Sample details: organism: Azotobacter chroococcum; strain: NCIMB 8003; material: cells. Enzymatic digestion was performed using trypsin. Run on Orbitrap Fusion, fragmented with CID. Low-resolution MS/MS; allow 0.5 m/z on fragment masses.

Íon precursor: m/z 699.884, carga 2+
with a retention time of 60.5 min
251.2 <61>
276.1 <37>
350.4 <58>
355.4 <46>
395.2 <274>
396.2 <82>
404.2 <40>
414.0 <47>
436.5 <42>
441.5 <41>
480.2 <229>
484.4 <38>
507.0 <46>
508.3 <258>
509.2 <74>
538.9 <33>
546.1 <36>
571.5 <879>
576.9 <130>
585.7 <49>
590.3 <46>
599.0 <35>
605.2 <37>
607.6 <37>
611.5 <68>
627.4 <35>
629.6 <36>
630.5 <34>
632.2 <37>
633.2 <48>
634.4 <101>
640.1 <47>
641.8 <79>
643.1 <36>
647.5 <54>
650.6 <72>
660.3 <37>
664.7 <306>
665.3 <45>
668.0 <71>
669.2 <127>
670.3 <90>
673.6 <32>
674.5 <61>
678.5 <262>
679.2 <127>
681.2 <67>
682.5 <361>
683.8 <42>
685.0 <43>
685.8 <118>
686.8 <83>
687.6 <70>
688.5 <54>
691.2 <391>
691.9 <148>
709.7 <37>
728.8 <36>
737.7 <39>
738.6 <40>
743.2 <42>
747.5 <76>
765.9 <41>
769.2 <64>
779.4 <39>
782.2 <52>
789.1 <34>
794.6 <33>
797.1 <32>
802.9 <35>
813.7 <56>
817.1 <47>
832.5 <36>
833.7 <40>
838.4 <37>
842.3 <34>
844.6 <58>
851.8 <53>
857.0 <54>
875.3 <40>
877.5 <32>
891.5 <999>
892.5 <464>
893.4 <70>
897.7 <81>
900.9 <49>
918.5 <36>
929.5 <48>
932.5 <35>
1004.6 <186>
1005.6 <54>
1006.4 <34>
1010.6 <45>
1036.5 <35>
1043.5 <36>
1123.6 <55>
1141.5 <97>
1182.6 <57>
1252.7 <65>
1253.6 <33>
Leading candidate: WAHLPYELLEK
Probability: 98%
Competing matches: none found
Chemical formula: C68H99N15O17 | Calculated mass: 1397.7343 Da | Matched intensity: 44% | Precursor neutral mass: 1397.753 Da
Fragment matches: 891.5 = y7, 1004.6 = y8, 1141.5 = y9, 571.5 = y9(2+), 395.2 = b3, 508.3 = b4, 1010.6 = b8, 1252.7 = b10, 480.2 = a4, 691.2 = precursor-H2O(2+), 396.2 = b3 13C, 509.2 = b4 13C, 892.5 = y7 13C, 1005.6 = y8 13C, 1253.6 = b10 13C